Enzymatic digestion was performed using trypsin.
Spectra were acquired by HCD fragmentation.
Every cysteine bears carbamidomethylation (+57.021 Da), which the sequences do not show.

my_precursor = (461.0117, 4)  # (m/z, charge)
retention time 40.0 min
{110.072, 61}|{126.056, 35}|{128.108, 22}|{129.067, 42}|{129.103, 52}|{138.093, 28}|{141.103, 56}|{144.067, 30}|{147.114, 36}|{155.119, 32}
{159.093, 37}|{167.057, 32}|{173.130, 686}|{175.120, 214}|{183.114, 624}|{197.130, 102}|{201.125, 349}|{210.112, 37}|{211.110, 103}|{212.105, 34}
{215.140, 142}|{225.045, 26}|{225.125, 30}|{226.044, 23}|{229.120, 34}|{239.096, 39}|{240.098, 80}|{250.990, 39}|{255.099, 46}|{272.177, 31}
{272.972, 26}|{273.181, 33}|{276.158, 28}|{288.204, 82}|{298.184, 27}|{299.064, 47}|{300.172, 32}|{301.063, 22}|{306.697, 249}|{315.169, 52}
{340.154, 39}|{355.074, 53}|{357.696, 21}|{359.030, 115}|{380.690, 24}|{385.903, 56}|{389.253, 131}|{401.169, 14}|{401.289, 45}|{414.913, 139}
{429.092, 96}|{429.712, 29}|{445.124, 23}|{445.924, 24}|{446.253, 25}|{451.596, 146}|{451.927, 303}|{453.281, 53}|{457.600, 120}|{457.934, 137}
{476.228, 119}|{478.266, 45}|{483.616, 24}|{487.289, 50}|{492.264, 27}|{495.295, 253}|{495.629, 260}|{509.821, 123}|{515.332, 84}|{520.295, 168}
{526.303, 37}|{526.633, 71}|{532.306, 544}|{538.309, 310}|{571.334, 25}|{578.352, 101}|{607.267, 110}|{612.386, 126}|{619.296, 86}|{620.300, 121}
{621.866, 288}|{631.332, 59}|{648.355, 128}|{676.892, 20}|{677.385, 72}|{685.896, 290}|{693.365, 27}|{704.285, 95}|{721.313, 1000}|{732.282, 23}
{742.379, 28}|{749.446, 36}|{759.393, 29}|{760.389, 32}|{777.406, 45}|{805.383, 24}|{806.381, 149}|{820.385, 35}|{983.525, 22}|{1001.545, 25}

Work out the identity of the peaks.
110.072 → imm. H
175.120 → y1
201.125 → a2
211.110 → b2-H2O
229.120 → b2
288.204 → y2
298.184 → y5-NH3^2
306.697 → y5^2
340.154 → b3-H2O
385.903 → y9^3
401.289 → y3
414.913 → y10^3
453.281 → y7^2
457.600 → y11^3
457.934 → y11^3+i
495.295 → y12^3
495.629 → y12^3+i
509.821 → y8^2
515.332 → y4
538.309 → y13^3
571.334 → y14^3
578.352 → y9^2
612.386 → y5
621.866 → y10^2
676.892 → y11-H2O^2
677.385 → y11-NH3^2
685.896 → y11^2
749.446 → y6
805.383 → b7-H2O

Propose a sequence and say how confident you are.
EVEIQSHLRHPNILR - 0.99

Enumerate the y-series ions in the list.
y1, y2, y3, y4, y5, y6, y7, y8, y9, y10, y11, y12, y13 and y14.